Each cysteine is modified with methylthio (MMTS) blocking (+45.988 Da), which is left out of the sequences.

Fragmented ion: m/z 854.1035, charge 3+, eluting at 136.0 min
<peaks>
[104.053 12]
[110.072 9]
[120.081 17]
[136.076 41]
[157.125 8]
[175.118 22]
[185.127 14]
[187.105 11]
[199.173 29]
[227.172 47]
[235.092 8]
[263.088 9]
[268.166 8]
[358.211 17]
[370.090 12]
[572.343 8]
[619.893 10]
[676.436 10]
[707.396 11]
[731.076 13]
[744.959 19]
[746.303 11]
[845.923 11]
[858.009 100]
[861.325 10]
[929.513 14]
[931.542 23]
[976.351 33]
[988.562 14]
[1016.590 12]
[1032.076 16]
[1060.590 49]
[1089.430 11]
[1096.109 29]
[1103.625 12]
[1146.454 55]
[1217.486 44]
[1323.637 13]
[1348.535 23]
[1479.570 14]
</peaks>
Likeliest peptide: CGYAGSNFPEHIFPALVGRPIIR
Conf.: probable, 90%
Close rivals: nothing close
Formula: C117H178N32O29S2; Theoretical neutral mass: 2559.2879 Da; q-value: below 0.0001; Protein's organism: Gallus gallus
Annotated peaks: 175.118 [y1] | 619.893 [y11(2+)] | 676.436 [y12(2+)] | 744.959 [y13(2+)] | 858.009 [y15(2+)] | 931.542 [y16(2+)] | 988.562 [y17(2+)] | 1032.076 [y18(2+)] | 1060.590 [y19(2+)] | 1096.109 [y20(2+)] | 731.076 [y20(3+)] | 370.090 [b3] | 185.127 [internal AL] | 358.211 [internal IFP] | 110.072 [H immonium] | 120.081 [F immonium] | 136.076 [Y immonium]
Probably mixed in: LLMMAGIDDCYTSAR [z=2] - 861.325 [y7] | 976.351 [y8] | 1089.430 [y9] | 1146.454 [y10] | 1217.486 [y11] | 1348.535 [y12] | 1479.570 [y13]

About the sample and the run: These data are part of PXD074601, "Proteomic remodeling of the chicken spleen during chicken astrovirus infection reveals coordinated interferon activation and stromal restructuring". The origin of the sample is Gallus gallus. Recorded for this sample: strain: specific-pathogen-free White Leghorn; material: spleen; time: 4 days post-infection. Digestion was done with trypsin. Instrument for these spectra: Q Exactive.